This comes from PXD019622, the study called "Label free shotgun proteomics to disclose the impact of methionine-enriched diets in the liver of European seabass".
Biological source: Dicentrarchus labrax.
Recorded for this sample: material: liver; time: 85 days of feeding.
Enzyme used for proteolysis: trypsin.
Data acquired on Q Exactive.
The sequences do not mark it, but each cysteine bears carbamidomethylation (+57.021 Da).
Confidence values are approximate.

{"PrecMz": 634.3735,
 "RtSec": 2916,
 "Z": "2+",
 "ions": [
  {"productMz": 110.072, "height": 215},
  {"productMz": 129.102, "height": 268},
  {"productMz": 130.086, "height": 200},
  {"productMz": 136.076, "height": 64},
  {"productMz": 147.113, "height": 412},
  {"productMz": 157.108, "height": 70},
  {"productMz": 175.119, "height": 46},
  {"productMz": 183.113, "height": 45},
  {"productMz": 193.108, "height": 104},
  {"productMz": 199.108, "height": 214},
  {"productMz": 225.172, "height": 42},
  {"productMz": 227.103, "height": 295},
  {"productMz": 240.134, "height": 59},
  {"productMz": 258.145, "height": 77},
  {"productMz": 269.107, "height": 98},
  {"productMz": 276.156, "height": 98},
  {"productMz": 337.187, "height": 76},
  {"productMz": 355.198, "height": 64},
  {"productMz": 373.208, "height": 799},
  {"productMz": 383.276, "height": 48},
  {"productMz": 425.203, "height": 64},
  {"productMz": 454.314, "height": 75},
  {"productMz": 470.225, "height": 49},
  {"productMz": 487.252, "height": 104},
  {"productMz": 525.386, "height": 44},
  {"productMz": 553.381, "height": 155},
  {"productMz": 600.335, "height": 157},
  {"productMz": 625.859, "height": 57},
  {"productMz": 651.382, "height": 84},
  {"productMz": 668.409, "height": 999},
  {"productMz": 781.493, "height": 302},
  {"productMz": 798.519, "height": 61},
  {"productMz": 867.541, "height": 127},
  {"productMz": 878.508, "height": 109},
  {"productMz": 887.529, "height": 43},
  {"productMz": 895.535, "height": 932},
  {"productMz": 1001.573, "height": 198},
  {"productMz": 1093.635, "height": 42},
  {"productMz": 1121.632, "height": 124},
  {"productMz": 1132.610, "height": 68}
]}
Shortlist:
1. RIIAVDINPEK: 0.99
Modified residues: none | Chemical formula: C56H98N16O17 | Theoretical neutral mass: 1266.7296 Da | Precursor mass error: +2.3 ppm | Backbone bonds with an ion: 8 of 10 | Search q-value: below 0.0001 | Observed mass: 1266.732 Da
Annotation: 129.102 is y1-H2O; 130.086 is y1-NH3; 147.113 is y1; 199.108 is internal PE-CO; 227.103 is internal PE; 258.145 is y2-H2O; 276.156 is y2; 355.198 is y3-H2O; 373.208 is y3; 383.276 is b3; 454.314 is b4; 470.225 is y4-NH3; 487.252 is y4; 525.386 is a5; 553.381 is b5; 600.335 is y5; 625.859 is precursor-NH3²⁺; 651.382 is b6-NH3; 668.409 is b6; 781.493 is b7; 867.541 is a8; 878.508 is b8-NH3; 895.535 is b8; 1093.635 is y10-H2O; 1121.632 is b10